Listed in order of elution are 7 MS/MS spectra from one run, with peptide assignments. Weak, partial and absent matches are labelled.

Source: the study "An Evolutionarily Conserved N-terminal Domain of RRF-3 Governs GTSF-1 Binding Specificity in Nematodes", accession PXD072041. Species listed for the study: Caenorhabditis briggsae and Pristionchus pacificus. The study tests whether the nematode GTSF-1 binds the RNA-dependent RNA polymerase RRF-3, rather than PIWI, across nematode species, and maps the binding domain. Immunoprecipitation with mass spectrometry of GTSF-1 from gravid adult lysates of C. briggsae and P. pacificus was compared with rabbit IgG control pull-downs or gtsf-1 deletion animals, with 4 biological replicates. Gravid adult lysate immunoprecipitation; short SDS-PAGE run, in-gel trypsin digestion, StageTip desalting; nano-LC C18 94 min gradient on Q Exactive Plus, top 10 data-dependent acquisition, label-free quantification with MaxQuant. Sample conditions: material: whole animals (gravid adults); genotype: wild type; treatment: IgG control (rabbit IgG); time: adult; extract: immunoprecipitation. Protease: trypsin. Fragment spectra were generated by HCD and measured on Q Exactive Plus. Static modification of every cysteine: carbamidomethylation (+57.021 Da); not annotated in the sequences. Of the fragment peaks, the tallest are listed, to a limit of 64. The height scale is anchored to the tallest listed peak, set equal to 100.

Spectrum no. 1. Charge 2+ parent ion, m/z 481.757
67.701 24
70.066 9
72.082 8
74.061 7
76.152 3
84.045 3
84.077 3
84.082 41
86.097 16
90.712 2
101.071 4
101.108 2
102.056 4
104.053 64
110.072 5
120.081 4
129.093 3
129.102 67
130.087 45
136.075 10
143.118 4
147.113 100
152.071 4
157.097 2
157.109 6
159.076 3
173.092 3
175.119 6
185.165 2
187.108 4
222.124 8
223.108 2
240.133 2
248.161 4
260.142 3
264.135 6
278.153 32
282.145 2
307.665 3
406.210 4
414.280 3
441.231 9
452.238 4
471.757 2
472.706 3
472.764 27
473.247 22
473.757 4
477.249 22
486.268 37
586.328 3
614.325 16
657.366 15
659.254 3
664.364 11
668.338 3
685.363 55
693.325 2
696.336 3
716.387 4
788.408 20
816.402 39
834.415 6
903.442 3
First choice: RLTDAGAMK 80%; alternatively something unlisted 20%
Assignments:
67.701 24 unassigned
70.066 9 unassigned
72.082 8 unassigned
74.061 7 imm T
76.152 3 unassigned
84.045 3 unassigned
84.077 3 unassigned
84.082 41 imm K-NH3
86.097 16 imm L/I
90.712 2 unassigned
101.071 4 unassigned
101.108 2 imm K
102.056 4 unassigned
104.053 64 imm M
110.072 5 unassigned
120.081 4 unassigned
129.093 3 unassigned
129.102 67 y1-H2O
130.087 45 y1-NH3
136.075 10 unassigned
143.118 4 unassigned
147.113 100 y1
152.071 4 unassigned
157.097 2 unassigned
157.109 6 unassigned
159.076 3 unassigned
173.092 3 unassigned
175.119 6 unassigned
185.165 2 unassigned
187.108 4 unassigned
222.124 8 unassigned
223.108 2 unassigned
240.133 2 unassigned
248.161 4 unassigned
260.142 3 y2-H2O
264.135 6 unassigned
278.153 32 y2
282.145 2 unassigned
307.665 3 b6(2+)
406.210 4 y4
414.280 3 unassigned
441.231 9 unassigned
452.238 4 unassigned
471.757 2 unassigned
472.706 3 unassigned
472.764 27 unassigned
473.247 22 parent-NH3(2+)
473.757 4 unassigned
477.249 22 y5
486.268 37 b4
586.328 3 a6
614.325 16 b6
657.366 15 a7
659.254 3 unassigned
664.364 11 unassigned
668.338 3 b7-NH3
685.363 55 b7
693.325 2 y7
696.336 3 unassigned
716.387 4 unassigned
788.408 20 a8
816.402 39 b8
834.415 6 unassigned
903.442 3 unassigned

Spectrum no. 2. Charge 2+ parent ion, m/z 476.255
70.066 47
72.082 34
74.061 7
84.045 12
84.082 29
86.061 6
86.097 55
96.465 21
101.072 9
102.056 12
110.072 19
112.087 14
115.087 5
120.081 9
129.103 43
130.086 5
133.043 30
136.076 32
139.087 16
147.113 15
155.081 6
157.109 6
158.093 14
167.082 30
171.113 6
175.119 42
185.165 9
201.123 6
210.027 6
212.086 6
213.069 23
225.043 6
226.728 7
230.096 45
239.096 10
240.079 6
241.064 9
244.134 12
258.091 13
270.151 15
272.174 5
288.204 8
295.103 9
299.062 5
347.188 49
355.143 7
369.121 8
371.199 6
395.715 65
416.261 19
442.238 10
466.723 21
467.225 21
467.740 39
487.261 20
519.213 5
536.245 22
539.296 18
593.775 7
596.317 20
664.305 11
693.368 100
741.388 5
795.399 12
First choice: RYTDQIR 55%; alternatively something unlisted 45%
Assignments:
70.066 47 unassigned
72.082 34 unassigned
74.061 7 imm T
84.045 12 imm Q-NH3
84.082 29 unassigned
86.061 6 unassigned
86.097 55 imm L/I
96.465 21 unassigned
101.072 9 imm Q
102.056 12 unassigned
110.072 19 unassigned
112.087 14 imm R-NH3
115.087 5 unassigned
120.081 9 unassigned
129.103 43 unassigned
130.086 5 unassigned
133.043 30 unassigned
136.076 32 imm Y
139.087 16 unassigned
147.113 15 unassigned
155.081 6 unassigned
157.109 6 y1-H2O
158.093 14 y1-NH3
167.082 30 unassigned
171.113 6 unassigned
175.119 42 y1
185.165 9 unassigned
201.123 6 unassigned
210.027 6 unassigned
212.086 6 unassigned
213.069 23 unassigned
225.043 6 unassigned
226.728 7 unassigned
230.096 45 unassigned
239.096 10 unassigned
240.079 6 unassigned
241.064 9 unassigned
244.134 12 unassigned
258.091 13 unassigned
270.151 15 unassigned
272.174 5 unassigned
288.204 8 y2
295.103 9 unassigned
299.062 5 unassigned
347.188 49 unassigned
355.143 7 unassigned
369.121 8 unassigned
371.199 6 unassigned
395.715 65 unassigned
416.261 19 y3
442.238 10 unassigned
466.723 21 unassigned
467.225 21 unassigned
467.740 39 parent-NH3(2+)
487.261 20 unassigned
519.213 5 unassigned
536.245 22 b4
539.296 18 unassigned
593.775 7 unassigned
596.317 20 unassigned
664.305 11 b5
693.368 100 unassigned
741.388 5 unassigned
795.399 12 y6

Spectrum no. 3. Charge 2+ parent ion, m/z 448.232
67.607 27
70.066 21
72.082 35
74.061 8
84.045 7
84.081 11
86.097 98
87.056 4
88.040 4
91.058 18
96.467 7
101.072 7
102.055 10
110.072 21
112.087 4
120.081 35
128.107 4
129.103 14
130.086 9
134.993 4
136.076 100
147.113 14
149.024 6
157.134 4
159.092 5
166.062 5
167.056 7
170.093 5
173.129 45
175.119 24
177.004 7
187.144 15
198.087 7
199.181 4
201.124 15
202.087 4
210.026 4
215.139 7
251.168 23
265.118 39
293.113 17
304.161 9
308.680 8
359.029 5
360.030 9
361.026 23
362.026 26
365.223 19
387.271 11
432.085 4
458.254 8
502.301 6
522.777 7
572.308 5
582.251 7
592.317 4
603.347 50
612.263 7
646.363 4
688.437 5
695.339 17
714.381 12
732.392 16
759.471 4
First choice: YETDVLR 75%; alternatively something unlisted 25%
Assignments:
67.607 27 unassigned
70.066 21 unassigned
72.082 35 imm V
74.061 8 imm T
84.045 7 imm E-H2O
84.081 11 unassigned
86.097 98 imm L/I
87.056 4 unassigned
88.040 4 imm D
91.058 18 unassigned
96.467 7 unassigned
101.072 7 unassigned
102.055 10 imm E
110.072 21 unassigned
112.087 4 imm R-NH3
120.081 35 unassigned
128.107 4 unassigned
129.103 14 unassigned
130.086 9 unassigned
134.993 4 unassigned
136.076 100 imm Y
147.113 14 unassigned
149.024 6 unassigned
157.134 4 unassigned
159.092 5 unassigned
166.062 5 unassigned
167.056 7 unassigned
170.093 5 unassigned
173.129 45 unassigned
175.119 24 y1
177.004 7 unassigned
187.144 15 unassigned
198.087 7 unassigned
199.181 4 unassigned
201.124 15 unassigned
202.087 4 unassigned
210.026 4 unassigned
215.139 7 unassigned
251.168 23 unassigned
265.118 39 a2
293.113 17 b2
304.161 9 unassigned
308.680 8 unassigned
359.029 5 unassigned
360.030 9 unassigned
361.026 23 unassigned
362.026 26 unassigned
365.223 19 unassigned
387.271 11 y3
432.085 4 unassigned
458.254 8 unassigned
502.301 6 y4
522.777 7 unassigned
572.308 5 unassigned
582.251 7 unassigned
592.317 4 unassigned
603.347 50 y5
612.263 7 unassigned
646.363 4 unassigned
688.437 5 unassigned
695.339 17 unassigned
714.381 12 y6-H2O
732.392 16 y6
759.471 4 unassigned

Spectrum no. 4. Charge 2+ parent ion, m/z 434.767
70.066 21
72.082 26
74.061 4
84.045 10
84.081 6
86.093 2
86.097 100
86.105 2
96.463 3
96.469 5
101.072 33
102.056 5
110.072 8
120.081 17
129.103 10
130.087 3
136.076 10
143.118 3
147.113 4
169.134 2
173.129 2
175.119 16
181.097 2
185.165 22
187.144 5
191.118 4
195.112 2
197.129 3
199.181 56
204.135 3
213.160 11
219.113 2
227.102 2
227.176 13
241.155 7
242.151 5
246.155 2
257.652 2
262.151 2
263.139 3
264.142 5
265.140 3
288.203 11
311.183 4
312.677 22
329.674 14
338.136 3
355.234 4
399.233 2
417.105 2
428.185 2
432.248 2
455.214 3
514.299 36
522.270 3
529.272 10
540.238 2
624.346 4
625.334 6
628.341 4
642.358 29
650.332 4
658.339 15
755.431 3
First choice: LIQPELR 20%; alternatively LIQPEIR 20%; alternatively LLQPELR 20%; alternatively something unlisted 40%
The I/L forms fit the peaks equally well.
Assignments (top candidate):
70.066 21 imm P
72.082 26 unassigned
74.061 4 unassigned
84.045 10 imm E-H2O
84.081 6 unassigned
86.093 2 unassigned
86.097 100 imm L/I
86.105 2 unassigned
96.463 3 unassigned
96.469 5 unassigned
101.072 33 imm Q
102.056 5 imm E
110.072 8 unassigned
120.081 17 unassigned
129.103 10 unassigned
130.087 3 unassigned
136.076 10 unassigned
143.118 3 unassigned
147.113 4 unassigned
169.134 2 unassigned
173.129 2 unassigned
175.119 16 y1
181.097 2 unassigned
185.165 22 unassigned
187.144 5 unassigned
191.118 4 unassigned
195.112 2 unassigned
197.129 3 unassigned
199.181 56 a2
204.135 3 unassigned
213.160 11 unassigned
219.113 2 unassigned
227.102 2 internal PE
227.176 13 b2
241.155 7 unassigned
242.151 5 internal IQ
246.155 2 unassigned
257.652 2 y4(2+)
262.151 2 unassigned
263.139 3 unassigned
264.142 5 unassigned
265.140 3 unassigned
288.203 11 y2
311.183 4 unassigned
312.677 22 y5-H2O(2+)
329.674 14 unassigned
338.136 3 unassigned
355.234 4 b3
399.233 2 y3-H2O
417.105 2 unassigned
428.185 2 unassigned
432.248 2 unassigned
455.214 3 unassigned
514.299 36 y4
522.270 3 unassigned
529.272 10 unassigned
540.238 2 unassigned
624.346 4 y5-H2O
625.334 6 y5-NH3
628.341 4 unassigned
642.358 29 y5
650.332 4 unassigned
658.339 15 unassigned
755.431 3 unassigned

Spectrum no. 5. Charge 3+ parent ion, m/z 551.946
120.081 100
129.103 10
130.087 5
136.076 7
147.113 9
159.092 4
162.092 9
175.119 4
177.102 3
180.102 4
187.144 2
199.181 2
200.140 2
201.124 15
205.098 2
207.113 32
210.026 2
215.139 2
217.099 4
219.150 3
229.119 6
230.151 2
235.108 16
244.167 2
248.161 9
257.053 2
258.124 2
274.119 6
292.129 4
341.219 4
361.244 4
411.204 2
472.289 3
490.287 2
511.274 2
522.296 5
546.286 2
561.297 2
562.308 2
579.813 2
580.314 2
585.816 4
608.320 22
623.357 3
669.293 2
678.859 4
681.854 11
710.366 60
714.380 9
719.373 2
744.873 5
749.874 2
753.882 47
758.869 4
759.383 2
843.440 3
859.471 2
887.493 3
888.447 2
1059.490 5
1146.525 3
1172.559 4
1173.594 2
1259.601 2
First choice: FSGFGDRPGSGVELTK 99%
Calculated mass: 1652.8158 Da; Residues the ladder does not order: R7-V12
Assignments:
120.081 100 imm F
129.103 10 y1-H2O
130.087 5 y1-NH3
136.076 7 unassigned
147.113 9 y1
159.092 4 unassigned
162.092 9 unassigned
175.119 4 unassigned
177.102 3 internal GF-CO
180.102 4 unassigned
187.144 2 internal LT-CO
199.181 2 unassigned
200.140 2 unassigned
201.124 15 internal VE-CO
205.098 2 internal GF
207.113 32 a2
210.026 2 unassigned
215.139 2 internal LT
217.099 4 b2-H2O
219.150 3 unassigned
229.119 6 internal VE
230.151 2 y2-H2O
235.108 16 b2
244.167 2 unassigned
248.161 9 y2
257.053 2 unassigned
258.124 2 unassigned
274.119 6 b3-H2O
292.129 4 b3
341.219 4 unassigned
361.244 4 y3
411.204 2 unassigned
472.289 3 unassigned
490.287 2 y4
511.274 2 unassigned
522.296 5 y10(2+)
546.286 2 unassigned
561.297 2 unassigned
562.308 2 unassigned
579.813 2 y11(2+)
580.314 2 y11(2+) 13C
585.816 4 unassigned
608.320 22 y12(2+)
623.357 3 unassigned
669.293 2 unassigned
678.859 4 unassigned
681.854 11 y13(2+)
710.366 60 y14(2+)
714.380 9 unassigned
719.373 2 unassigned
744.873 5 y15-H2O(2+)
749.874 2 unassigned
753.882 47 y15(2+)
758.869 4 unassigned
759.383 2 unassigned
843.440 3 unassigned
859.471 2 unassigned
887.493 3 unassigned
888.447 2 unassigned
1059.490 5 unassigned
1146.525 3 b12-H2O
1172.559 4 unassigned
1173.594 2 unassigned
1259.601 2 unassigned

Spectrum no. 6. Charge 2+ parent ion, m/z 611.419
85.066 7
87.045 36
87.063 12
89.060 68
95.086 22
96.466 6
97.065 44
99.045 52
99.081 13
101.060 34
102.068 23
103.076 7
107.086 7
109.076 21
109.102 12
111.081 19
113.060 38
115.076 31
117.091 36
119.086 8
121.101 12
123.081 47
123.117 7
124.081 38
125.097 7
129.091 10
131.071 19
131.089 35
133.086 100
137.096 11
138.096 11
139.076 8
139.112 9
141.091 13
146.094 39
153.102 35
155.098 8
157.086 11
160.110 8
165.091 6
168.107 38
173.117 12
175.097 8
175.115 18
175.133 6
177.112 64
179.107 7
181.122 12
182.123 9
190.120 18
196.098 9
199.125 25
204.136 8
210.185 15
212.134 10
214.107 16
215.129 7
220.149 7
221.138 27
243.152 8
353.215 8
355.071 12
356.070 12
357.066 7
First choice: no confident match

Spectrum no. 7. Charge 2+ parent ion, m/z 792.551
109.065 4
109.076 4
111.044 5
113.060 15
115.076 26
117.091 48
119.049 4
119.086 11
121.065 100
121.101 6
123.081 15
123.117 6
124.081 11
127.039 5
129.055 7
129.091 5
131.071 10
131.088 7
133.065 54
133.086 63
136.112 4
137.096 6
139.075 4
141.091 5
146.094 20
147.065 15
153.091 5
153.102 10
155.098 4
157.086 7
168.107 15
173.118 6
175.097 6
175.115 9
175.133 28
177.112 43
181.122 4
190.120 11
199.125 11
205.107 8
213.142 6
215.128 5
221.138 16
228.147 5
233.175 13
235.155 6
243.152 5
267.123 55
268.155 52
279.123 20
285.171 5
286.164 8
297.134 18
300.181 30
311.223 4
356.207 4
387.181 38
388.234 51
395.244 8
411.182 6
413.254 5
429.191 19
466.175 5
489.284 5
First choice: no reliable match